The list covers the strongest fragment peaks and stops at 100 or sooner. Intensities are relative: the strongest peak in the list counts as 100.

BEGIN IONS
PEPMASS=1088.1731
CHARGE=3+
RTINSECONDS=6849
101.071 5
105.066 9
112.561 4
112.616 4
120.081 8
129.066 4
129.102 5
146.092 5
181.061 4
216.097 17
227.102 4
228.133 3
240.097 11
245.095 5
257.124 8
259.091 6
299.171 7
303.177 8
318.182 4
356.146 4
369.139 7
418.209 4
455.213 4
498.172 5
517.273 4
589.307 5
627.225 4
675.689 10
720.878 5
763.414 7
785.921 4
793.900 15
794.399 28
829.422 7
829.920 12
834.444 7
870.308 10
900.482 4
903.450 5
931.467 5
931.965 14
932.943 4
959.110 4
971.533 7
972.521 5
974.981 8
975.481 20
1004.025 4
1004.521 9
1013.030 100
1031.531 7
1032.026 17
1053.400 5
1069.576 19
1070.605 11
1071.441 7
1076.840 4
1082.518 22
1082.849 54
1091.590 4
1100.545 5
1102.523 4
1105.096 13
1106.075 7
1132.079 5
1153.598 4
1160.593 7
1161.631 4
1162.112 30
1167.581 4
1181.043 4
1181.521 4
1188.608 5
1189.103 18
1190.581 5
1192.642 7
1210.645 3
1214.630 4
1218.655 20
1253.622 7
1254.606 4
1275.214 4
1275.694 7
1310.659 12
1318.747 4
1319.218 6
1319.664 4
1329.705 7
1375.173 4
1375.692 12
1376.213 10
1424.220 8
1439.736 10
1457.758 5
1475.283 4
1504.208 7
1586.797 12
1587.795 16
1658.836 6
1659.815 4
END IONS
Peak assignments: 1082.849 p-NH3+++ iso1, 794.399 y13++ iso1, 1082.518 p-NH3+++, 1587.795 y13 iso1, 793.900 y13++, 829.920 y14++ iso1, 1586.797 y13, 240.097 b2-NH3, 870.308 b7-NH3, 257.124 b2, 974.981 y17++, 120.081 F immonium, 303.177 y2, 369.139 b3-NH3, 834.444 y7, 829.422 y14++, 763.414 y6, 1031.531 y18++, 1188.608 y22++, 931.467 y16++, 1100.545 y9, 101.071 a1, 517.273 y4, 627.225 b5-NH3, 129.066 y1-H2O, 418.209 y3
Suggested sequence: QQEEENEGGSILSGFAPEFLEHAFVVDRQ
Chance of being right: 0.90
Mods: none | Monoisotopic mass: 3261.5214 Da | Precursor mass error: -7.3 ppm | Backbone bonds with an ion: 13 of 28 | Specificity: one end was not made by the enzyme

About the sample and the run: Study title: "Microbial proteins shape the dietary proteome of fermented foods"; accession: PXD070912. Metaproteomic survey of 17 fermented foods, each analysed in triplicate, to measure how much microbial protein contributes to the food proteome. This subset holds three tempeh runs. Conditions of this sample: material: tempeh; extract: SDS lysate, S-Trap tryptic peptides. The protease used was trypsin. These are HCD spectra acquired on Orbitrap Exploris 480.